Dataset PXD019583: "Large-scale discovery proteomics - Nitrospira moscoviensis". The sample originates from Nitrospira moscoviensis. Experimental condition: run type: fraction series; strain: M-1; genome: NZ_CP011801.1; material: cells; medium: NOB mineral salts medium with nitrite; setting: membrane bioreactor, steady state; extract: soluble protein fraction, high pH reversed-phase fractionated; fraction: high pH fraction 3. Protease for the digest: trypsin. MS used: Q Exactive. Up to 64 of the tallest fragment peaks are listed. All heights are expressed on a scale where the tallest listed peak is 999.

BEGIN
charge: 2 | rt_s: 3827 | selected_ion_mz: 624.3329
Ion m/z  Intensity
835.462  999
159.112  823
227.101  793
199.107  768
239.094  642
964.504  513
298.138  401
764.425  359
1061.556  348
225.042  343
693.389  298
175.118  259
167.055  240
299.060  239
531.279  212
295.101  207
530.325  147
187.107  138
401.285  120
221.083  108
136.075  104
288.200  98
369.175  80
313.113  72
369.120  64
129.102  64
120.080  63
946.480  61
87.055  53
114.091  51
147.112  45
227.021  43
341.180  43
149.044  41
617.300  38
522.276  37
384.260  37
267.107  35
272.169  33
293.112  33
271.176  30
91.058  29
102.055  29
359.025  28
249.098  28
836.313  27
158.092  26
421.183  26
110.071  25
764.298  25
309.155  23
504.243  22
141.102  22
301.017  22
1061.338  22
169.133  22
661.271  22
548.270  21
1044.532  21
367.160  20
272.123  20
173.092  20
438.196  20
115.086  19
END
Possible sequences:
  SVPEAAYEILR 0.99
PTMs: none | Monoisotopic mass: 1246.6558 Da | Precursor mass error: -3.6 ppm | Backbone bonds with an ion: 9 of 10 | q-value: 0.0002 | Source protein: HTH HARE-type domain-containing protein (NITMOv2_0042, A0A0K2G697) | Residues: 100-110 | Species: Nitrospira moscoviensis | Neutral mass: 1246.651 Da | Order not shown by the fragments: S1-V2
Identified fragments:
Imm-E 102.055
Imm-Y 136.075
y1-NH3 158.092
a2 159.112
y1 175.118
b2 187.107
int PE-CO 199.107
int PE 227.101
y2-NH3 271.176
int EAA 272.123
y2 288.200
int YE 293.112
int PEA 298.138
int PEAA 369.175
y3-NH3 384.260
y3 401.285
y9-H2O(2+) 522.276
y4 530.325
y9(2+) 531.279
y5 693.389
y6 764.425
y7 835.462
y8 964.504
y9-NH3 1044.532
y9 1061.556